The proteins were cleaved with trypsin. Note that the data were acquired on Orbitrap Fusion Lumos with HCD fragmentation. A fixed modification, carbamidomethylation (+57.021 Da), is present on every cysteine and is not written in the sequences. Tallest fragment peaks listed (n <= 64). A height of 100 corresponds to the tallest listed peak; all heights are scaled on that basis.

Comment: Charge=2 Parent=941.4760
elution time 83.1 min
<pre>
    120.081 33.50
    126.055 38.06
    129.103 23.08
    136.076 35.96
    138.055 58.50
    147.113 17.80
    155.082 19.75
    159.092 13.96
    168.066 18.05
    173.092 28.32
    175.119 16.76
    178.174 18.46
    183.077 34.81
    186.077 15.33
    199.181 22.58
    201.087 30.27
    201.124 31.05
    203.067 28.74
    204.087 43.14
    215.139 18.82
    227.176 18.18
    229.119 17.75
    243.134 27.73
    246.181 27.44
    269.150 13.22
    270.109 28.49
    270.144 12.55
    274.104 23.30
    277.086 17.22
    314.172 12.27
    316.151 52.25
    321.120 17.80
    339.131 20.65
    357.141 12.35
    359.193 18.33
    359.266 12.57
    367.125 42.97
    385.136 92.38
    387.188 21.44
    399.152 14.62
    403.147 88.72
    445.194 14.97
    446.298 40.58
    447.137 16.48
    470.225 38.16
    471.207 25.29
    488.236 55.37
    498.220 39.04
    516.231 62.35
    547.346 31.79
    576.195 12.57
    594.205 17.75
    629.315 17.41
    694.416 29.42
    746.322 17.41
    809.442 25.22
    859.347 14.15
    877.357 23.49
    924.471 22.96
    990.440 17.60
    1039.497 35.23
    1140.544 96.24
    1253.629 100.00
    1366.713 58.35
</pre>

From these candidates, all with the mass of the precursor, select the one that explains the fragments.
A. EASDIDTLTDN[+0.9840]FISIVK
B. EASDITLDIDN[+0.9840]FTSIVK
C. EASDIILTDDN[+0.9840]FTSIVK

C fits best. The matched b and y ions number 8 for A, 12 for B and 16 for C.

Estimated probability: 99%
Peak labels:
* 120.081 = imm F
* 129.103 = y1-H2O
* 147.113 = y1
* 173.092 = a2
* 183.077 = b2-H2O
* 199.181 = internal-II-CO
* 201.087 = b2
* 201.124 = internal-SI
* 203.067 = internal-SD
* 215.139 = internal-LT
* 227.176 = internal-II
* 229.119 = internal-DI
* 246.181 = y2
* 270.109 = b3-H2O
* 274.104 = internal-ASD
* 316.151 = internal-SDI
* 359.266 = y3
* 385.136 = b4-H2O
* 387.188 = internal-ASDI
* 403.147 = b4
* 445.194 = internal-LTDD
* 446.298 = y4
* 447.137 = internal-TDDN[+0.9840]
* 488.236 = a5
* 498.220 = b5-H2O
* 516.231 = b5
* 547.346 = y5
* 629.315 = b6
* 694.416 = y6
* 809.442 = y7
* 924.471 = y8
* 1039.497 = y9
* 1140.544 = y10
* 1253.629 = y11
* 1366.713 = y12